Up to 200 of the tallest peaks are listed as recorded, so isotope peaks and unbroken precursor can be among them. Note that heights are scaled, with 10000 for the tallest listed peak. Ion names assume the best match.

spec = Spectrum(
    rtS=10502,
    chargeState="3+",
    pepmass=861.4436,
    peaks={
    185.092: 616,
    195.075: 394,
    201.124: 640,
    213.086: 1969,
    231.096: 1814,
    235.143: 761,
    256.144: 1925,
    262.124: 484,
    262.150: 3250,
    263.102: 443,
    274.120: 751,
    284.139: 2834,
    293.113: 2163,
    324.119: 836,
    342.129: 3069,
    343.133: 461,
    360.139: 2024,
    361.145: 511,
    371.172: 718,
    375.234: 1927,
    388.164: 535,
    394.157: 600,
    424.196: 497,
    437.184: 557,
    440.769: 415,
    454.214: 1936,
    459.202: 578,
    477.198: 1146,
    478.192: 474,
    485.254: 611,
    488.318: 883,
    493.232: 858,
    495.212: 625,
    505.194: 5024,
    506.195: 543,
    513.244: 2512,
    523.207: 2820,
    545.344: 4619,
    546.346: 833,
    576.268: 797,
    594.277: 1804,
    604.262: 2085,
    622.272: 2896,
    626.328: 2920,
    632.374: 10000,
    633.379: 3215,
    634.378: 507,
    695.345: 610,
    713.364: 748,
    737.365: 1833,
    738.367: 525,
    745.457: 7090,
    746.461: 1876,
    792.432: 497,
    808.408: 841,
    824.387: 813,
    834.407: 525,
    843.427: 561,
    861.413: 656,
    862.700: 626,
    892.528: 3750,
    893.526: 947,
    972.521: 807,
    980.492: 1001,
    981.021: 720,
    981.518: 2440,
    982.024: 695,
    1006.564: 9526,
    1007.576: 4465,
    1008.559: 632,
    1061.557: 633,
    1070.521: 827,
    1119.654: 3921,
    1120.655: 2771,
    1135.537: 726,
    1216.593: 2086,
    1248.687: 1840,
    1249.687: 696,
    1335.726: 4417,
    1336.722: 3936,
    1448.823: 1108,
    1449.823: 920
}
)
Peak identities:
201.12 internal-LS
213.09 b2-H2O
231.10 b2
256.14 internal-PW-CO
262.15 y2
274.12 internal-WS
284.14 internal-PW
293.11 internal-EY
342.13 b3-H2O
343.13 b3-H2O isotope
360.14 b3
361.15 b3 isotope
371.17 internal-PWS
375.23 y3
394.16 internal-TEY
488.32 y4
493.23 internal-TEYV
495.21 a4
505.19 b4-H2O
506.20 b4-H2O isotope
513.24 internal-PWSAA
523.21 b4
545.34 y5
546.35 y5 isotope
594.28 a5
604.26 b5-H2O
622.27 b5
626.33 internal-PWSAAL
632.37 y6
633.38 y6 isotope
634.38 y6 2nd isotope
745.46 y7
746.46 y7 isotope
892.53 y8
893.53 y8 isotope
972.52 y18-NH3^2
981.02 y18^2
1006.56 y9
1007.58 y9 isotope
1119.65 y10
1120.66 y10 isotope
1248.69 y11
1249.69 y11 isotope
1335.73 y12
1336.72 y12 isotope
1448.82 y13
1449.82 y13 isotope
Interpretation: ETEYVPWSAALSEINFISGLLSR, probability 0.99
Modified residues: none
Formula: C118H180N28O37
Explained intensity: 80%
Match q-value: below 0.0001
Protein match: Aminopeptidase (NEMVEDRAFT_v1g179195, A7RL33)
Location: 680-702
Taxon: Nematostella vectensis
Observed mass: 2581.309 Da
Stretches of unproven order: E1-T2, P6-A10, S22-R23

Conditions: Organism: Nematostella vectensis. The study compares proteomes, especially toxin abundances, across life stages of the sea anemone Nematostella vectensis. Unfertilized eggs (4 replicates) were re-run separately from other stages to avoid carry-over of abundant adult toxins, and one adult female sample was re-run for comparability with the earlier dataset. Digestion of the proteins employed trypsin. Fragmentation was carried out by HCD, with Q Exactive as the instrument.